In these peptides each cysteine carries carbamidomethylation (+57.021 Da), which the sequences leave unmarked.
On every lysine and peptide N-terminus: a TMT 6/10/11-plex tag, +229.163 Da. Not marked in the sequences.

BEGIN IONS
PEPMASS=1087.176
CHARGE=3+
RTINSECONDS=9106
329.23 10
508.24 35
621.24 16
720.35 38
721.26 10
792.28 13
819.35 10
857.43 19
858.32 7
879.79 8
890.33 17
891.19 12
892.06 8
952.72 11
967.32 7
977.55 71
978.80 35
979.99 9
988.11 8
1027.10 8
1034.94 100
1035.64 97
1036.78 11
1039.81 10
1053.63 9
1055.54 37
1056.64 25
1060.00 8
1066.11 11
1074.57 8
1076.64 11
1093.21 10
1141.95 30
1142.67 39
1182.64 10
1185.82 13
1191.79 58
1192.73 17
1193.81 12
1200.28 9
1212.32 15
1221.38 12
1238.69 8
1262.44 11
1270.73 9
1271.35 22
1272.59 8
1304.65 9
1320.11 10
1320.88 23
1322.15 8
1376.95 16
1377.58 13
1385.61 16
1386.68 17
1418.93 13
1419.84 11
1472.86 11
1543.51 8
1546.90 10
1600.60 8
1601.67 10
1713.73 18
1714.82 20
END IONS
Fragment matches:
- y4, 508.24
- y5, 621.24
- y6, 720.35
- y6 13C, 721.26
- y7 or b5-H2O, 819.35
- b13^2+, 857.43
- y9, 977.55
- b15^2+, 978.80
- b16^2+, 1034.94
- y10, 1076.64
- b18^2+, 1141.95
- b19^2+, 1185.82
- y11, 1191.79
- y11 13C, 1192.73
- y22^2+ or b20-H2O^2+, 1212.32
- b20^2+ or b9-NH3, 1221.38
- b9, 1238.69
- b21^2+, 1270.73
- y12, 1304.65
- b22^2+, 1320.11
- b23^2+, 1376.95
- b10, 1385.61
- b10 13C, 1386.68
- b26^2+, 1543.51
- y14, 1546.90
- b12, 1600.60
- b12 13C, 1601.67
- b13, 1713.73
- b13 13C, 1714.82
Ranked matches:
* MTEDMNDDGFSQIQNIDVSAVVIDAM[+15.9949]R, probability 99%
Share of listed intensity explained: 55% | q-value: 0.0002 | Source protein: Methyltransferase type 11 domain-containing protein (PAPYR_6439, A0ABQ8UF84) | Location: 55-81 | Order not fixed by the main ion series: M1-G9, S11-Q12, Q14-N15, A20-V21, D24-M26

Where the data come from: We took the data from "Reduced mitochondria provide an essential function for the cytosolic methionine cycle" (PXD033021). Sample species: Paratrimastix pyriformis. Sample details: material: cells; tmt channels: differential centrifugation subcellular fractions (LOPIT). Enzymatic digestion was performed using trypsin. Fragmentation by CID; spectra measured on Orbitrap Fusion. Fragments were measured at unit resolution, so match them within 0.5 m/z.